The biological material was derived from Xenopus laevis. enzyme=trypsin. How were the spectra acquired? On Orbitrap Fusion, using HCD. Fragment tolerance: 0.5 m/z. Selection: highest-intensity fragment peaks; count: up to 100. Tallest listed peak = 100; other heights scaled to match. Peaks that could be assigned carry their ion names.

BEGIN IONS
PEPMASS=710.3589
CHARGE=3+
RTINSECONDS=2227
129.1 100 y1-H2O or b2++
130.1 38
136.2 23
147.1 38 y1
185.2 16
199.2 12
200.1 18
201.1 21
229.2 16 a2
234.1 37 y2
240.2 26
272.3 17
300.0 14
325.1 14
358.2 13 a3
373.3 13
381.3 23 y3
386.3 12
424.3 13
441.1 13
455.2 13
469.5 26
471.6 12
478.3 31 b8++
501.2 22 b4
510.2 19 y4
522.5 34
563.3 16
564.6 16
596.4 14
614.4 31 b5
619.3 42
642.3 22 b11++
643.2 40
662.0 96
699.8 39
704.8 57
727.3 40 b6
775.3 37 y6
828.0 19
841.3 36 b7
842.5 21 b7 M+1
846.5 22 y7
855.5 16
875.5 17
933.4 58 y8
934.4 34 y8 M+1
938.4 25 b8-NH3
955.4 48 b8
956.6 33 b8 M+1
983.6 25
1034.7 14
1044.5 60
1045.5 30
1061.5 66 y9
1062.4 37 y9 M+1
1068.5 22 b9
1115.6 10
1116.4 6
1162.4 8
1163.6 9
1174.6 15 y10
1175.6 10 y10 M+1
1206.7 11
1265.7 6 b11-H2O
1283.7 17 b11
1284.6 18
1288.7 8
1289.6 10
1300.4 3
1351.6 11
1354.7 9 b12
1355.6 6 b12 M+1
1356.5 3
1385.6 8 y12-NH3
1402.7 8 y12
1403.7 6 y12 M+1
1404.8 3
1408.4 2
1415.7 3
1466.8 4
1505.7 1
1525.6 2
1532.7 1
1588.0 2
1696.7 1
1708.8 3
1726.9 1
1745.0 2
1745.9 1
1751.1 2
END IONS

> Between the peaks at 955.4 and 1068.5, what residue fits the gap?
The observed gap, 113.1, agrees with the residue mass of leucine or isoleucine (L/I), 113.1.

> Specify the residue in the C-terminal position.
Residue: lysine (K).

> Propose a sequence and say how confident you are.
KQEDLLNNIQSAHQEFSK, very high

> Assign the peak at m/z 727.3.
It is b6 at m/z 727.3: the first 6 residues (KQEDLL), charge 1+.

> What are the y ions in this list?
y1, y2, y3, y4, y6, y7, y8, y9, y10 and y12.

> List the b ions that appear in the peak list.
b4, b5, b6, b7, b8, b9, b11 and b12.

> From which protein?
Programmed cell death 6-interacting protein (pdcd6ip, Q9W6C5), residues 620 to 637; it is shared, with other genes numbering 1.